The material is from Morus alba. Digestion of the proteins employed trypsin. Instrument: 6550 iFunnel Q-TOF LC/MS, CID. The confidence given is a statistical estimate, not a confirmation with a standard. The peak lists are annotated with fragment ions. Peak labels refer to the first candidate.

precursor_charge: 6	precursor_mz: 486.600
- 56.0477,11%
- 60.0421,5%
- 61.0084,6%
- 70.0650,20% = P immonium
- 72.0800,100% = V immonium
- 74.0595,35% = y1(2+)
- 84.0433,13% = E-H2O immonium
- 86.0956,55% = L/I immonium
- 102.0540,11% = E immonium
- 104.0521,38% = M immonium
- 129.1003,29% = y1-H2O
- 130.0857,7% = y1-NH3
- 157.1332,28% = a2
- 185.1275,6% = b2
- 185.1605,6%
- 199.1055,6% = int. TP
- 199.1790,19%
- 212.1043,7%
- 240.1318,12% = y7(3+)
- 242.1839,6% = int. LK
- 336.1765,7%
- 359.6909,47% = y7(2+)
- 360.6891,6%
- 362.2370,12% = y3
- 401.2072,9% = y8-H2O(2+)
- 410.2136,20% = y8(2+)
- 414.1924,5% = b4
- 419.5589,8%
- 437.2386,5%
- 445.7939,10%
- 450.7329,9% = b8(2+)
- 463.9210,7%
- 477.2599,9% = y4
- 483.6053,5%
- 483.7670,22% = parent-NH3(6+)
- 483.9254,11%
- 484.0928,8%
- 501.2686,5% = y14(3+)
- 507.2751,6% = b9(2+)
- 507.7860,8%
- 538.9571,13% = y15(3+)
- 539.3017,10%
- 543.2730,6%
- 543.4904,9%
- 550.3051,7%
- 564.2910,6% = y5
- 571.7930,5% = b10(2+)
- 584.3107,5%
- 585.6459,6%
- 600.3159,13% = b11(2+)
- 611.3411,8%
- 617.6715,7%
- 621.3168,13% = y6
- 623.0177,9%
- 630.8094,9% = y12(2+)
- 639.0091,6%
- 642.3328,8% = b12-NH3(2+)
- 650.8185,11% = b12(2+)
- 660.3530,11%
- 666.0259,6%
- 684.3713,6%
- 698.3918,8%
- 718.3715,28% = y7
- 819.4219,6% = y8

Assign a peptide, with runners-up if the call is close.
ALNDHHVLLEGTLLKPNMVTPGSDSKK, probability 99%

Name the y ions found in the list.
y1, y3, y4, y5, y6, y7, y8, y12, y14 and y15.